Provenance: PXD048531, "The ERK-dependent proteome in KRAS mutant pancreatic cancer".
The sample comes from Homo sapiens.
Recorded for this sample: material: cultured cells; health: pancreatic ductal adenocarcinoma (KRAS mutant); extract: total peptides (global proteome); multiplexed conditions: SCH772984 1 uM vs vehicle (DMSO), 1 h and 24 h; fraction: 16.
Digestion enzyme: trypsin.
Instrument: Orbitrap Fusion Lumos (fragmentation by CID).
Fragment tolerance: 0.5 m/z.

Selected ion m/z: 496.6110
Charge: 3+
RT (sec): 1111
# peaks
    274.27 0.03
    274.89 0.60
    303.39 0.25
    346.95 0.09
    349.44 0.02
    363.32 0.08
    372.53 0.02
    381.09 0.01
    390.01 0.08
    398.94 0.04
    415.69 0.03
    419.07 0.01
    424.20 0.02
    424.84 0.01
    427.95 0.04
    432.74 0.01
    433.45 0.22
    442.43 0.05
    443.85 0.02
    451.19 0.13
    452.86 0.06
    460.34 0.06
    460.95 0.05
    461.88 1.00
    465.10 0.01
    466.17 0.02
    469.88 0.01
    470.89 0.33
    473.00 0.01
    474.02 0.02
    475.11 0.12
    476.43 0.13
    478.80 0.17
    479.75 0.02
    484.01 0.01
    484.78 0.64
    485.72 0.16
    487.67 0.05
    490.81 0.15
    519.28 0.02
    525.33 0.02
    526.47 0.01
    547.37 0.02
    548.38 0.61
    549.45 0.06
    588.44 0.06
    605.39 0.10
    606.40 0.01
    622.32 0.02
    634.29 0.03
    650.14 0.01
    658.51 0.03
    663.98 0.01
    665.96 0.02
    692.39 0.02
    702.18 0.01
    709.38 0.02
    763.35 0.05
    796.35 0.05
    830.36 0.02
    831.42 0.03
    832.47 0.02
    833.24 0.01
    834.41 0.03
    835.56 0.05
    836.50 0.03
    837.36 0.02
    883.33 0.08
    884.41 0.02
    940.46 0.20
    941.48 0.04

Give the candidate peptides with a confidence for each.
1. (+304.21)-STESSSGPK(+304.21) (0.99)

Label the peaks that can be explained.
274.89 -> y2++, 303.39 -> y3++, 346.95 -> y4++, 390.01 -> y5++ or b5-H2O++, 451.19 -> y1, 461.88 -> b7-H2O++, 470.89 -> b7++, 490.81 -> precursor-H2O+++, 519.28 -> b8++, 548.38 -> y2, 549.45 -> y2 iso1, 605.39 -> y3, 606.40 -> y3 iso1, 692.39 -> y4, 709.38 -> b4, 796.35 -> b5, 883.33 -> b6, 884.41 -> b6 iso1, 940.46 -> b7, 941.48 -> b7 iso1

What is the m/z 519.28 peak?
Ion: b8++. m/z: 519.28. Corresponds to the first 8 residues (STESSSGP), charge 2+.

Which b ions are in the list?
b4, b5, b6, b7 and b8.

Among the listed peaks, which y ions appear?
y1, y2, y3 and y4.